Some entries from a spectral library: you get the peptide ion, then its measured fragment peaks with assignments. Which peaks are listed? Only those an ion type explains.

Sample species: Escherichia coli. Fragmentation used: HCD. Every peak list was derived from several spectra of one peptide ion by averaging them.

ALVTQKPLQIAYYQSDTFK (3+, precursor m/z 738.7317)
157.134 (91) <a(2)>, 183.149 (42) <PL-28 internal>
185.129 (100) <b(2)>, 201.124 (25) <VT internal>
207.113 (23) <AY-28 internal>, 211.144 (37) <PL internal>
212.103 (22) <TQ-18 internal>, 230.114 (43) <TQ internal>
235.108 (23) <AY internal>, 284.197 (19) <b(3)>
339.203 (23) <PLQ internal>, 395.230 (20) <y(3)>
597.288 (31) <y(5)>, 725.348 (28) <y(6)>
888.408 (53) <y(7)>, 979.598 (31) <b(9)>
1051.475 (66) <y(8)>, 1122.514 (48) <y(9)>
1235.596 (27) <y(10)>, 1573.792 (43) <y(13)>
Reliability: confident